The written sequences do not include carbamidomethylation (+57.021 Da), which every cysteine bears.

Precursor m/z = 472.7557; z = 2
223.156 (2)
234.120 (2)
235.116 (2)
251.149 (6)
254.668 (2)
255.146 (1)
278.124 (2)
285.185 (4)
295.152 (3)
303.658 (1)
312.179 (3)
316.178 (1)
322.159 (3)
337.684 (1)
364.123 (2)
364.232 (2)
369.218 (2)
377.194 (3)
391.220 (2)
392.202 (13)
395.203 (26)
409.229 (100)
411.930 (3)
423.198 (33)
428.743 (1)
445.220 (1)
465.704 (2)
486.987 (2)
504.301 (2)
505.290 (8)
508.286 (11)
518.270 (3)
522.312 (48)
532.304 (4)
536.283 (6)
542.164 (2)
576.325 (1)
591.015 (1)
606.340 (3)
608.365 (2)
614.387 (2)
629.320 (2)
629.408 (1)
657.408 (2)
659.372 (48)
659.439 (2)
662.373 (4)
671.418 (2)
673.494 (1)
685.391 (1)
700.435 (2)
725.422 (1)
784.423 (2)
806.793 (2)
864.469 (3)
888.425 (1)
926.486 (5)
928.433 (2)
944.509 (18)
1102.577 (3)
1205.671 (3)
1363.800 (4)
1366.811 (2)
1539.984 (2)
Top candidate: GDLHIPHR
Posterior probability: 99%
Other candidates: none
Modified residues: none
Chemical formula: C41H65N15O11
Calculated monoisotopic mass: 943.4988 Da
Error: -2.1 ppm
Explained intensity: 78%
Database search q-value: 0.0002
Source protein: Vacuolar protein sorting-associated protein 29 (Vps29, Q9QZ88)
Residues: 7-14
Species: Mus musculus
Precursor neutral mass: 943.497 Da
Assignments: 409.229 is y3, 522.312 is y4, 659.372 is y5, 423.198 is b4, 395.203 is a4, 944.509 is precursor, 392.202 is y3-NH3, 508.286 is a5, 505.290 is y4-NH3, 536.283 is b5, 251.149 is LH internal, 295.152 is y2-NH3, 312.179 is y2, 518.270 is b5-H2O, 364.232 is LHI internal, 235.116 is PH internal, 504.301 is y4-H2O, 223.156 is LH-CO internal, 391.220 is y3-H2O

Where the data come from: Source organism: Mus musculus. Proximity-biotinylated lysates (1 mg) digested with LysC/trypsin; biotinylated peptides enriched with anti-biotin antibody beads; C18 Stage tips; nanoElute C18 90 min gradient; timsTOF Pro positive mode PASEF. Experimental condition: treatment: proximity-dependent biotinylation of Lima1 interactors; extract: anti-biotin antibody enrichment of biotinylated peptides. The peptides result from digestion with trypsin. For these measurements the instrument was timsTOF Pro. Note that fragments of known charge are reported as if singly charged.